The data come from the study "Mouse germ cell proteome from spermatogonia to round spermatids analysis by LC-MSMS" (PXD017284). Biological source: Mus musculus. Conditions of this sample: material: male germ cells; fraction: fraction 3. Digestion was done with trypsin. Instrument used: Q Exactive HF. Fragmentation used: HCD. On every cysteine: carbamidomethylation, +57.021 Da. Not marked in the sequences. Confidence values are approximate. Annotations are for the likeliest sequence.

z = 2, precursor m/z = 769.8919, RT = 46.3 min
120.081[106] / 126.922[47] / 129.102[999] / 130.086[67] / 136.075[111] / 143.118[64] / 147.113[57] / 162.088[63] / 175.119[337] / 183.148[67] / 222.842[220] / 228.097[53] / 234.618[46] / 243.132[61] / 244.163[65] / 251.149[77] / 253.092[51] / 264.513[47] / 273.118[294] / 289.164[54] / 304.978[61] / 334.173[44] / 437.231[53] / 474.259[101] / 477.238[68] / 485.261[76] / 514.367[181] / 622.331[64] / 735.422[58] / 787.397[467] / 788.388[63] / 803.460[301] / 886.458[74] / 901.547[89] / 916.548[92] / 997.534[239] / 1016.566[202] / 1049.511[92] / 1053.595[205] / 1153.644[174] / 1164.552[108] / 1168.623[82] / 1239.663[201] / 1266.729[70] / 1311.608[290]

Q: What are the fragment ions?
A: 175.119 [y1], 474.259 [y4], 787.397 [y7], 886.458 [y8], 1049.511 [y9], 1164.552 [y10], 1311.608 [y11], 120.081 [Imm-F], 136.075 [Imm-Y]

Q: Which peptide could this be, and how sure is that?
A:
  VKFDYVPTDTTPR, probability 0.99
Probably mixed in: KAVADHLSSDLILR [z=2] - 514.367 [y4], 622.331 [b6], 803.460 [y7], 1053.595 [y9], 1168.623 [y10], 1239.663 [y11]